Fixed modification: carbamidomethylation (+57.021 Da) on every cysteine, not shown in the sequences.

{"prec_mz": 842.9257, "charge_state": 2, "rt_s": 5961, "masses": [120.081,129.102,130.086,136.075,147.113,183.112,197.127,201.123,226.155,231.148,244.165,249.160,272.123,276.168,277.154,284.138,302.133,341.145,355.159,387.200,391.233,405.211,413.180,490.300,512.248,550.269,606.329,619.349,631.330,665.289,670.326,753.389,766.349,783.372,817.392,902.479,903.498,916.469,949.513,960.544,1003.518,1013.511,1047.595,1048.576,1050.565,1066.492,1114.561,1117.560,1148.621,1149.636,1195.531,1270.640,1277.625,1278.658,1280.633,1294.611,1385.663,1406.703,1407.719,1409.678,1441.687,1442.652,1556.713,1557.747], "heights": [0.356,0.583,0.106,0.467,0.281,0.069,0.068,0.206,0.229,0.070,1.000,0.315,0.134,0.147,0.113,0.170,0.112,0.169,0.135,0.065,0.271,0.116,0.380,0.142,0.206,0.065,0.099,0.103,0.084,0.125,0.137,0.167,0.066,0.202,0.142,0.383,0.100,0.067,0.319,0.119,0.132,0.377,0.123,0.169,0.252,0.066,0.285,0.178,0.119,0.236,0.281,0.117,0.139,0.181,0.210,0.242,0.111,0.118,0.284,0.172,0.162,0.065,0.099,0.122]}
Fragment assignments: 147.113 [y1 +K]; 244.165 [y2 +P]; 391.233 [y3 +F]; 490.300 [y4 +V]; 619.349 [y5 +E]; 902.479 [y7 +PW]; 1003.518 [y8 +T]; 1117.560 [y9 +N]; 1280.633 [y10 +Y]; 1409.678 [y11 +E]; 1556.713 [y12 +F]; 276.168 [b2 +KF]; 405.211 [b3 +E]; 783.372 [b6 +YNT]; 1066.492 [b8 +PW]; 1195.531 [b9 +E]; 1294.611 [b10 +V]; 1441.687 [b11 +F]; 129.102 [y1-18]; 130.086 [y1-17]; 226.155 [y2-18]; 387.200 [b3-18]; 550.269 [b4-18]; 665.289 [b5-17]; 766.349 [b6-17]; 284.138 [int PW]; 413.180 [int PWE]; 512.248 [int PWEV]; 120.081 [imm(F)]; 136.075 [imm(Y)]
Assignment: KFEYNTPWEVFPK
Certainty: 99%
Mods: none
Precursor error: +4.2 ppm
Matched intensity: 57%
Bond coverage: 11 of 12
Source protein: NADH dehydrogenase [ubiquinone] iron-sulfur protein 3, mitochondrial (MEDL_313, A0A8S3PMQ7)
Residues: 233-245
Protein's organism: Mytilus edulis
Observed mass: 1683.837 Da

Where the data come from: Sample source (organism): Mytilus edulis. Experimental condition: material: digestive gland mitochondria; extract: phosphoprotein enrichment; treatment: normoxic control. Peptides were generated by digestion with trypsin. Mass spectrometer: Q Exactive.